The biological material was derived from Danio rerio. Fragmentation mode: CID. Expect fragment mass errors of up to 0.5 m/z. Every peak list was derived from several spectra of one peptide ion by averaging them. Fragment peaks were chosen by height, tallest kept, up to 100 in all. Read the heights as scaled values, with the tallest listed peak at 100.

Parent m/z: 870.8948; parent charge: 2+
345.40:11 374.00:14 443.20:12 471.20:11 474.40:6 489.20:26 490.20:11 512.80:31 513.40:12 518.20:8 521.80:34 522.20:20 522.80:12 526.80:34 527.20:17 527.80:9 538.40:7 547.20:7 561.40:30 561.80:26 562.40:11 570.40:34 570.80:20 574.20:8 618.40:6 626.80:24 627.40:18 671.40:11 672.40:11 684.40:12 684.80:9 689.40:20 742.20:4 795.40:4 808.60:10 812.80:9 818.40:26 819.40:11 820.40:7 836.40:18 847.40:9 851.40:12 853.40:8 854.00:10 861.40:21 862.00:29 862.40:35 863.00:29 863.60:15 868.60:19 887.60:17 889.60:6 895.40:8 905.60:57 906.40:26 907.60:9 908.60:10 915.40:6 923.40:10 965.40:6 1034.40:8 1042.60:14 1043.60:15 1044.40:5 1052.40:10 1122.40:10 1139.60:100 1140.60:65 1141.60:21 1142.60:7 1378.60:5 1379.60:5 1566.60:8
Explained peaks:
y3	345.40
b4-H2O	471.20
y4	474.40
b4	489.20
b4 M+1	490.20
y9-H2O^2	512.80
y9^2	521.80
b9^2	526.80
y5	561.40
y10^2	570.40
a5	574.20
y11^2	626.80
y6-H2O or a6	671.40
y12^2	684.40
y6	689.40
y7 or b7-H2O	818.40
b7	836.40
precursor-H2O^2	862.00
a8	895.40
y8	905.60
y8 M+1	906.40
b8	923.40
b9-H2O	1034.40
y9	1042.60
b9	1052.40
y10	1139.60
y10 M+1	1140.60
b12-H2O	1378.60
b14	1566.60
Matches:
  E(pyro)FDDLPHSEQSEAVR (confidence 0.99)
PTMs: cyclisation to pyroglutamate on E1 | Molecular formula: C74H109N21O28 | Cleavages seen: 11 of 14 | Order not fixed by the main ion series: E1-D3, A13-V14